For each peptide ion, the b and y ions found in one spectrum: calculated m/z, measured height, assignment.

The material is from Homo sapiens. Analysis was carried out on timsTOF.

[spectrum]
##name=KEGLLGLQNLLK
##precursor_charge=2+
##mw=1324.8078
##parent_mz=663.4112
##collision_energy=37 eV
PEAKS
258.145 [61%] <b2>
260.197 [58%] <y2>
373.281 [23%] <y3>
428.250 [46%] <b4>
487.324 [56%] <y4>
541.334 [31%] <b5>
598.356 [67%] <b6>
615.382 [78%] <y5>
711.440 [63%] <b7>
728.466 [79%] <y6>
785.488 [68%] <y7>
839.499 [31%] <b8>
898.572 [100%] <y8>
953.541 [56%] <b9>
1011.656 [11%] <y9>
1066.625 [80%] <b10>
1068.678 [8%] <y10>
1179.710 [24%] <b11>
1197.720 [43%] <y11>

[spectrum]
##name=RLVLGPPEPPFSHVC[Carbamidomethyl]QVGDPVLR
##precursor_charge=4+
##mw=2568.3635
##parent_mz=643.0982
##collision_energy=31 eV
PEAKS
369.261 [45%] <b3>
482.345 [25%] <b4>
484.324 [74%] <y4>
539.366 [100%] <b5>
636.419 [62%] <b6>
656.373 [52%] <y6>
805.909 [64%] <y14++>
854.435 [50%] <y15++>
862.515 [35%] <b8>
883.500 [55%] <y8>
959.567 [32%] <b9>
967.483 [38%] <y17++>
1043.530 [7%] <y9>
1043.531 [43%] <b19++>
1203.688 [25%] <b11>

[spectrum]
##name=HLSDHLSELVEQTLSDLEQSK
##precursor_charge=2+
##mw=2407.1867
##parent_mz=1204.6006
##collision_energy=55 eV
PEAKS
251.150 [100%] <b2>
362.203 [41%] <y3>
453.209 [40%] <b4>
491.246 [33%] <y4>
590.268 [24%] <b5>
604.330 [52%] <y5>
703.352 [30%] <b6>
719.357 [62%] <y6>
790.384 [22%] <b7>
806.389 [33%] <y7>
919.473 [69%] <y8>
1032.511 [79%] <b9>
1260.622 [8%] <b11>
1489.774 [25%] <y13>
1602.812 [40%] <b14>

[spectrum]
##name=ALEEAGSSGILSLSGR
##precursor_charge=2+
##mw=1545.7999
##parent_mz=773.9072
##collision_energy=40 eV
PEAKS
314.171 [42%] <b3>
319.172 [94%] <y3>
443.214 [66%] <b4>
514.251 [22%] <b5>
519.289 [38%] <y5>
632.373 [88%] <y6>
658.304 [90%] <b7>
745.457 [90%] <y7>
802.478 [60%] <y8>
889.510 [79%] <y9>
976.542 [81%] <y10>
1033.564 [100%] <y11>
1104.601 [97%] <y12>
1362.686 [22%] <y14>

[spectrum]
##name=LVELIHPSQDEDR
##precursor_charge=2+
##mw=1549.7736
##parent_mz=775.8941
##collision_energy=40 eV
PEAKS
342.202 [22%] <b3>
455.286 [83%] <b4>
534.215 [35%] <y4>
568.370 [57%] <b5>
662.274 [13%] <y5>
705.429 [28%] <b6>
749.306 [14%] <y6>
846.359 [100%] <y7>
983.418 [35%] <y8>
1096.502 [19%] <y9>
1338.628 [24%] <y11>

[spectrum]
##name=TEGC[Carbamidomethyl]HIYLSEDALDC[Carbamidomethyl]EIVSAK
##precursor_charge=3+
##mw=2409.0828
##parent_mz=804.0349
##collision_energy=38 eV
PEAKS
404.250 [100%] <y4>
646.377 [44%] <y6>
745.335 [30%] <b13++>
806.408 [45%] <y7>
921.435 [29%] <y8>
974.440 [64%] <b8>
1220.583 [38%] <y11>
1376.579 [7%] <b12>

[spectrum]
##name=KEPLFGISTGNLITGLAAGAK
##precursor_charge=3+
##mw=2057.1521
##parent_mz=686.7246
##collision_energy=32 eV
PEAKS
346.208 [46%] <y4>
417.246 [45%] <y5>
468.282 [70%] <b4>
530.330 [46%] <y6>
572.803 [76%] <b11++>
587.351 [43%] <y7>
629.346 [100%] <b12++>
672.372 [44%] <b6>
685.888 [57%] <b13++>
688.399 [79%] <y8>
736.411 [30%] <b14++>
785.456 [19%] <b7>
795.946 [53%] <y17++>
801.483 [23%] <y9>
872.488 [76%] <b8>
1030.557 [78%] <b10>
1085.631 [9%] <y12>
1144.600 [45%] <b11>
1257.684 [34%] <b12>
1471.816 [32%] <b14>